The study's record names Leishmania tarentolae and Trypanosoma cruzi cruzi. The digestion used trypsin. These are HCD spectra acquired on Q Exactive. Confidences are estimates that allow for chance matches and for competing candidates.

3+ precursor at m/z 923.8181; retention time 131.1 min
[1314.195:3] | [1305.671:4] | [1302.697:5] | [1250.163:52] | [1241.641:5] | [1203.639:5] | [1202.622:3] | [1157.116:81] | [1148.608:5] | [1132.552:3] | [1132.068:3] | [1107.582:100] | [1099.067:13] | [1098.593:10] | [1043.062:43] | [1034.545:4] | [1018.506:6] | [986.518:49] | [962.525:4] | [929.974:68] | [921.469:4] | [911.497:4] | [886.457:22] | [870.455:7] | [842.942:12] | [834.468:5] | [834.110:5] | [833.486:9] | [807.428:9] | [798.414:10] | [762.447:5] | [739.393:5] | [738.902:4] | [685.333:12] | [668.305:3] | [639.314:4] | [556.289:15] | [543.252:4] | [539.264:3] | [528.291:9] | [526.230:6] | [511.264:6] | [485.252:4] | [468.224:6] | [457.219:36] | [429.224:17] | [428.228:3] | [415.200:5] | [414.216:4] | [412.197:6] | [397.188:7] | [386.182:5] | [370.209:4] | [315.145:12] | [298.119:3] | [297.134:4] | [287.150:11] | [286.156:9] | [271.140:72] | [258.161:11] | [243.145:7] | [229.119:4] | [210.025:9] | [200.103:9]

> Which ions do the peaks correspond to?
ion	m/z
y6	762.447
y7 +A	833.486
y8 +E	962.525
y12^2	738.902
y13^2 +H	807.428
y14^2 +A	842.942
y15^2 +S	886.457
y16^2 +S	929.974
y17^2 +L	986.518
y18^2 +L	1043.062
y19^2 +E	1107.582
y20^2 +V	1157.116
y21^2 +W	1250.163
y22^2 +Q	1314.195
b3 +AAQ	271.140
b4 +W	457.219
b5 +V	556.289
b6 +E	685.333
b7 +L	798.414
b8 +L	911.497
b22^2	1241.641
y16-NH3^2	921.469
y18-NH3^2	1034.545
y19-NH3^2	1099.067
y20-NH3^2	1148.608
y22-NH3^2	1305.671
b5-NH3	539.264
b6-NH3	668.305
a3	243.145
a4	429.224
a5	528.291
internal AQ	200.103
internal VE	229.119
internal WV-CO	258.161
internal WV	286.156
internal QW-CO	287.150
internal QW	315.145
internal AQW	386.182
internal WVE-H2O	397.188
internal QWV	414.216
internal WVE	415.200
internal AQWV	485.252

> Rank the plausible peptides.
AAQWVELLSSAHQTREEAPLTYLR [99%]

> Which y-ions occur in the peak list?
y6, y7, y8, y12, y13, y14, y15, y16, y17, y18, y19, y20, y21 and y22.